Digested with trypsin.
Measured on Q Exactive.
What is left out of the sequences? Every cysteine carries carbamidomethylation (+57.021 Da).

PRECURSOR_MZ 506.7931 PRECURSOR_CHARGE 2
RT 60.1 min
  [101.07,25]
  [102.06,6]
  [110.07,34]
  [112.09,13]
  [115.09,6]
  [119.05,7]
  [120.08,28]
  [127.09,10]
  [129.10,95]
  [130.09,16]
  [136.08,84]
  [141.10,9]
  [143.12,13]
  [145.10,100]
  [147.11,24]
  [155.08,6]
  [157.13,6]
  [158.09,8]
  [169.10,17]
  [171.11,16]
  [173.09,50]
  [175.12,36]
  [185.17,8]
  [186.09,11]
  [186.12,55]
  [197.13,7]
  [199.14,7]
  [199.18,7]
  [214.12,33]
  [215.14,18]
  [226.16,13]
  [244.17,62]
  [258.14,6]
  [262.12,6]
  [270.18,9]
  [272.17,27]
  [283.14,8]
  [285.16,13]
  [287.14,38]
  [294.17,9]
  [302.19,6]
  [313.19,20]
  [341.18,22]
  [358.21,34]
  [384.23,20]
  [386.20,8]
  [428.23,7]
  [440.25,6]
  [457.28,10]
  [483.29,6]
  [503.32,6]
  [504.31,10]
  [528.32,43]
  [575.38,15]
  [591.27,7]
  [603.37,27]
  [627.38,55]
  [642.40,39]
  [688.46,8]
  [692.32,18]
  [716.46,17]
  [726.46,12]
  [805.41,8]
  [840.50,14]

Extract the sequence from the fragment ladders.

At charge 2+, a precursor m/z of 506.7931 gives a neutral mass of 1011.572 Da.

Here is the y series, read from the C-terminus and starting from water plus a proton (19.018):
y1 147.11: +128.09 = K
y2 244.17: +97.06 = P
y3 358.21: +114.04 = N
y4 457.28: +99.07 = V
y5 528.32: +71.04 = A
y6 627.38: +99.06 = V
y7 726.46: +99.08 = V
y8 840.50: +114.04 = N
Intact peptide (MH+) less the final y ion: 172.08 = a gap that may be A + T (this step gives no order)

The b series goes from the N-terminus, and its starting value is a proton (1.007):
b2 173.09: +172.08 = a gap that may be A + T (this step gives no order)
b3 287.14: +114.05 = N
b4 386.20: +99.06 = V

Reading, N- to C-terminus: [172.08]NVVAVNPK (unresolved stretches are given as masses).

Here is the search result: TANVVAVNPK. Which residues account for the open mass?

TA weighs 172.085, for the gap of 172.08.
The peptide's calculated mass is 1011.571 Da.

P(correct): 0.99
Labelled peaks: 129.10 is y1-H2O | 130.09 is y1-NH3 | 145.10 is a2 | 147.11 is y1 | 155.08 is b2-H2O | 173.09 is b2 | 226.16 is y2-H2O | 244.17 is y2 | 270.18 is int(VVA) | 285.16 is int(ANV) | 287.14 is b3 | 313.19 is int(NVV) | 341.18 is y3-NH3 | 358.21 is y3 | 384.23 is int(ANVV) | 386.20 is b4 | 440.25 is y4-NH3 | 457.28 is y4 | 528.32 is y5 | 627.38 is y6 | 726.46 is y7 | 840.50 is y8